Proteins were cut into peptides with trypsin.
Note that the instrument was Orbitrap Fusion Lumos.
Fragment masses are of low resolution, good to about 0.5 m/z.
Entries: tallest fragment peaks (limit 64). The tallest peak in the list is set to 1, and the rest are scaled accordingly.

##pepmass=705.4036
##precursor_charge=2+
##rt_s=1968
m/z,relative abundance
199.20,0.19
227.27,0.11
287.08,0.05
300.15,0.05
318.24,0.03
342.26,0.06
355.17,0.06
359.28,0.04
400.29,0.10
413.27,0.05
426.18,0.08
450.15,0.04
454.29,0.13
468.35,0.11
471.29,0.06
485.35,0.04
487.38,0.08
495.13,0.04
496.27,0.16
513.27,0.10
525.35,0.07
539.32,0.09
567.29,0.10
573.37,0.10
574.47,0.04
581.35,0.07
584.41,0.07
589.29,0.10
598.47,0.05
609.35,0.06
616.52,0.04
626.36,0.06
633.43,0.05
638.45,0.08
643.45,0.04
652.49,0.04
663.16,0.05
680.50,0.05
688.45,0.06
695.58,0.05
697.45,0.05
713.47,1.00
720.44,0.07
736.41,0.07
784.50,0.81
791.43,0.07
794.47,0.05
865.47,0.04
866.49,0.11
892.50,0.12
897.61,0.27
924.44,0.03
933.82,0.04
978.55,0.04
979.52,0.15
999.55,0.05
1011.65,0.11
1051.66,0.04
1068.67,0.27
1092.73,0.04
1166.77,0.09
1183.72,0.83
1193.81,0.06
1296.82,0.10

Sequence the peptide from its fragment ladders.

Converting the precursor at m/z 705.4036 (2+) to neutral mass gives 1408.793 Da.

Here is the y series, read from the C-terminus and starting from water plus a proton (19.018):
y ion 359.28: +340.26 = a gap of unknown composition
y ion 487.38: +128.10 = a gap, perhaps K/Q, or A + G
y ion 616.52: +129.14 = E
y ion 713.47: +96.95 = P
y ion 784.50: +71.03 = A
y ion 897.61: +113.11 = L/I
y ion 1011.65: +114.04 = N
y ion 1068.67: +57.02 = G
y ion 1183.72: +115.05 = D
y ion 1296.82: +113.10 = L/I
Going from the last y ion to the whole peptide (MH+): 112.98 = L/I

Beginning at a proton (1.007), read the b ions from the N-terminus:
b2 227.27: +226.26 = a gap, perhaps E + P, or L/I + L/I
b ion 513.27: +286.00 = a gap of unknown composition
b ion 626.36: +113.09 = L/I
b ion 697.45: +71.09 = A
b ion 794.47: +97.02 = P

Partial sequence: LLDGNLAPE(128.10 Da)(340.26 Da). I and L are not distinguished.

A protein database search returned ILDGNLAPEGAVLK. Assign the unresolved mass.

128.10 Da is GA, whose residues add up to 128.059.
340.26 Da is VLK, whose residues add up to 340.247.
The whole peptide comes to 1408.793 Da, against 1408.793 measured.

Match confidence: 99%
Peaks accounted for: 199.20 [a2] | 227.27 [b2] | 359.28 [y3] | 413.27 [y4-NH3] | 485.35 [a5] | 487.38 [y5] | 496.27 [b5-NH3] | 513.27 [b5] | 609.35 [b6-NH3] | 616.52 [y6] | 626.36 [b6] | 680.50 [b7-NH3] | 695.58 [y7-H2O] | 697.45 [b7] | 713.47 [y7] | 784.50 [y8] | 794.47 [b8] | 897.61 [y9] | 1011.65 [y10] | 1068.67 [y11] | 1183.72 [y12] | 1296.82 [y13]